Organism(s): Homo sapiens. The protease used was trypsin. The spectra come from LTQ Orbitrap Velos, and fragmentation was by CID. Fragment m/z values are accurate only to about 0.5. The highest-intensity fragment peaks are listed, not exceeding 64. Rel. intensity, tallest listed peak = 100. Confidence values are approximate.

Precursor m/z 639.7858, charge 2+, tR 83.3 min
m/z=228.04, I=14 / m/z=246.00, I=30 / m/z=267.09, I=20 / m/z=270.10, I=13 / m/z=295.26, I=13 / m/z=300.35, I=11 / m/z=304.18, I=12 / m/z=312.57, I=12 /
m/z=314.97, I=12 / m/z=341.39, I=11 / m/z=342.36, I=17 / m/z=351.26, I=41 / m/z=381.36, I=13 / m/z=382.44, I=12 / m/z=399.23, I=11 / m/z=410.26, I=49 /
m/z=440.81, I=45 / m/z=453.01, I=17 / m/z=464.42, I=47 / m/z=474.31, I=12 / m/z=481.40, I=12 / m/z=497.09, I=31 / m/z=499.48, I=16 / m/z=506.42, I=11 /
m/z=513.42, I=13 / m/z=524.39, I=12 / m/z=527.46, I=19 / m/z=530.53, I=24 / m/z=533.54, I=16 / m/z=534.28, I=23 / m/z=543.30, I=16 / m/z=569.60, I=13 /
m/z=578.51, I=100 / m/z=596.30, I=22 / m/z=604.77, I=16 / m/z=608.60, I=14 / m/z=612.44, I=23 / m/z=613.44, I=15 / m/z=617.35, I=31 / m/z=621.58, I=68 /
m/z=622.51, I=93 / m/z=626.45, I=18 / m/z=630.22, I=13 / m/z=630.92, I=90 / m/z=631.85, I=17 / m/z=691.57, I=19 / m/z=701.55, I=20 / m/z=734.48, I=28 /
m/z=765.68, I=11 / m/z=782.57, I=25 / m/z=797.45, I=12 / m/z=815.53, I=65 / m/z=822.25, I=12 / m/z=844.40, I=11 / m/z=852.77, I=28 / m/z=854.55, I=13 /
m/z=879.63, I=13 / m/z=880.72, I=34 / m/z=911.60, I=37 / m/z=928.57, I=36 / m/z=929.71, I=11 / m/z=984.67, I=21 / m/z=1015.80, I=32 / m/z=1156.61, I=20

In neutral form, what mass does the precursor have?
It comes to 1277.557 Da, via (m/z − 1.00728) × 2.

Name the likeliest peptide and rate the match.
FFDSFGNLSSAS [very high]

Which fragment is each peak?
351.26 is y4 | 464.42 is y5 | 578.51 is y6 | 782.57 is y8 | 984.67 is y10 | 295.26 is b2 | 410.26 is b3 | 701.55 is b6 | 815.53 is b7 | 928.57 is b8 | 1015.80 is b9 | 626.45 is b5-H2O | 797.45 is b7-H2O | 1156.61 is b11-NH3 | 630.92 is prec-H2O++ | 929.71 is b8 M+1

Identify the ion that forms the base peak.
The ion at m/z 578.51 is y6, corresponding to the last 6 residues (NLSSAS), charge 1+.

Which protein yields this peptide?
Hemoglobin subunit gamma-2 (HBG2, P69892), residues 42 to 53 (other genes whose proteins hold it: 1).

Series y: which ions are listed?
y4, y5, y6, y8 and y10.

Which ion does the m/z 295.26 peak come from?
Ion: b2. m/z: 295.26. Corresponds to the first 2 residues (FF), charge 1+.